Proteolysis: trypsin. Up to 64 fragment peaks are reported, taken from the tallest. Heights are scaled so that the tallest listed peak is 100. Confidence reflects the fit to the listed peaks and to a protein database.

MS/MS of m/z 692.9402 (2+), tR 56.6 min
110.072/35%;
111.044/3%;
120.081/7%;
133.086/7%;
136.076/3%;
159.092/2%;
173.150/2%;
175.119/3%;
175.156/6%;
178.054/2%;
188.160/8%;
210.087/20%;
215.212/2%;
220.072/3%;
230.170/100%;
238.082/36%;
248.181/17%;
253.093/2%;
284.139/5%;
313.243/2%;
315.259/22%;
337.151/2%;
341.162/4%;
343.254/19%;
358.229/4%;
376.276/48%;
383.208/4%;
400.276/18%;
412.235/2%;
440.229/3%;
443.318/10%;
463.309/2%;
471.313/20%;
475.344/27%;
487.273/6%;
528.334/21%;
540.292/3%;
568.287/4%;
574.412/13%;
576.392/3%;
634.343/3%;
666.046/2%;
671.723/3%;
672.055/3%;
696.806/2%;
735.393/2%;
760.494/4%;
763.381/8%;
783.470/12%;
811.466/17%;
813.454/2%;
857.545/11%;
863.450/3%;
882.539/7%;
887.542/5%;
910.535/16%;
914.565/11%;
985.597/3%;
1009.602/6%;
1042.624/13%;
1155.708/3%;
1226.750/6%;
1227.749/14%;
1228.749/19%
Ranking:
1. (tmt)-IGAGPWVVK(tmt) (99%)
Modifications: a TMT 6/10/11-plex tag on the N-terminus and a TMT 6/10/11-plex tag on K9; Share of listed intensity explained: 61%; Bond coverage: 8 of 8; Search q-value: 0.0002; Measured neutral mass: 1383.866 Da; Order not shown by the fragments: none
Assigned peaks: W immonium = 159.09, whole tag = 230.17, int PW = 284.14, a1 = 315.26, int GPW = 341.16, b1 = 343.25, y1 = 376.28, int PWV = 383.21, b2 = 400.28, int GPWV = 440.23, a3 = 443.32, b3 = 471.31, y2 = 475.34, b4 = 528.33, y3 = 574.41, y4 = 760.49, a6 = 783.47, b6 = 811.47, y5 = 857.55, a7 = 882.54, b7 = 910.54, y6 = 914.57, y7 = 985.60, b8 = 1009.60, y8 = 1042.62